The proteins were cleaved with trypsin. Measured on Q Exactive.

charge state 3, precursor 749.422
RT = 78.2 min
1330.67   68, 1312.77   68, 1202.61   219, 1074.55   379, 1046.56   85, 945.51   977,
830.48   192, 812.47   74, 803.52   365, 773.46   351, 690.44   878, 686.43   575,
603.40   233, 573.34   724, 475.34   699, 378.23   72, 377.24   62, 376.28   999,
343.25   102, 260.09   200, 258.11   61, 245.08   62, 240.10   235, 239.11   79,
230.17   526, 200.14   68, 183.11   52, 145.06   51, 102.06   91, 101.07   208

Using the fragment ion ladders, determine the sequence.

The precursor ion (m/z 749.422, charge 3+) has a neutral mass of 2245.244 Da.

With water plus a proton (19.018) as the starting point, the y ladder from the C-terminus reads:
y1 376.28: +357.26 = K(+229.16)
y2 475.34: +99.06 = V
y3 603.40: +128.06 = Q
y4 690.44: +87.04 = S
y5 803.52: +113.08 = L/I
MH+ - last y ion: 1442.73 = a stretch that the mass alone does not identify

b fragments, read from the N-terminus, starting with one proton (1.007):
b1 343.25: +342.24 = L/I with the terminal +229.16
b3 573.34: +230.09 = a gap (could be E + T, or M + V, in either order)
b4 686.43: +113.09 = L/I
b5 773.46: +87.03 = S
b6 830.48: +57.02 = G
b7 945.51: +115.03 = D
b8 1074.55: +129.04 = E
b9 1202.61: +128.06 = Q
b10 1330.67: +128.06 = Q

Between the cleavages of b 1330.67 and y 803.52, by the precursor mass: 113.07 = L/I

These steps get as far as (tmt)-L[230.09]LSGDEQQLLSQVK(tmt), leaving the gaps open. Each L may be isoleucine.

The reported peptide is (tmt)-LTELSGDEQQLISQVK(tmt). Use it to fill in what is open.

Gap 230.09 -> TE (230.090)
Its calculated mass is 2245.257 Da, and the precursor gives 2245.244.

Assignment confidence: 0.99
Explained peaks:
| m/z | ion |
|---|---|
| 101.07 | immonium Q |
| 102.06 | immonium E |
| 145.06 | internal-SG |
| 230.17 | tag ion |
| 240.10 | internal-EQ-H2O |
| 245.08 | internal-DE |
| 258.11 | internal-EQ |
| 260.09 | internal-SGD |
| 343.25 | b1 |
| 376.28 | y1 |
| 475.34 | y2 |
| 573.34 | b3 |
| 603.40 | y3 |
| 686.43 | b4 |
| 690.44 | y4 |
| 773.46 | b5 |
| 803.52 | y5 |
| 812.47 | b6-H2O |
| 830.48 | b6 |
| 945.51 | b7 |
| 1046.56 | a8 |
| 1074.55 | b8 |
| 1202.61 | b9 |
| 1330.67 | b10 |